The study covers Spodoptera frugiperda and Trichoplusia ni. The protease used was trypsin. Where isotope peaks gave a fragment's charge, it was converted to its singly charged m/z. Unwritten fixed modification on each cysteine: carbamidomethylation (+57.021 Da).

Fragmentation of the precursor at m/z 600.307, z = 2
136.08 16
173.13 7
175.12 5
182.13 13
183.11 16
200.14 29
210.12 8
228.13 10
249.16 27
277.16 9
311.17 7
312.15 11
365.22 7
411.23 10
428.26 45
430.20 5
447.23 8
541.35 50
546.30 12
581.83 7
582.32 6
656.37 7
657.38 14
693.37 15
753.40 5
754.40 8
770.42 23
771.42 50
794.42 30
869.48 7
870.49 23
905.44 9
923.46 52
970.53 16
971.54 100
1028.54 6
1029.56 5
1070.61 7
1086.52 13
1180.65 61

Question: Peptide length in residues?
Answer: It contains 10 residues.

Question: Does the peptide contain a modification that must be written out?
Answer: None.

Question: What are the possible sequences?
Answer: LYETFVNASR [almost certain, 99%]

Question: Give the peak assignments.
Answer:
136.08 → Imm-Y
175.12 → y1
249.16 → a2
277.16 → b2
447.23 → y4
546.30 → y5
693.37 → y6
794.42 → y7
905.44 → y8-18
923.46 → y8
1086.52 → y9

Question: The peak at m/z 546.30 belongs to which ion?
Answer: m/z 546.30 is assigned as y5, that is, the last 5 residues (VNASR), charge 1+.

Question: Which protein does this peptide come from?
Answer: Rho GTPase-activating protein 44-like isoform X1 (LOC113492030, A0A7E5V9Z6, Trichoplusia ni), residues 342 to 351; number of other genes with the same peptide: 1.

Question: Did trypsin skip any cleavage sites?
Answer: Count: 0.

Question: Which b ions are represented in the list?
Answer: b2.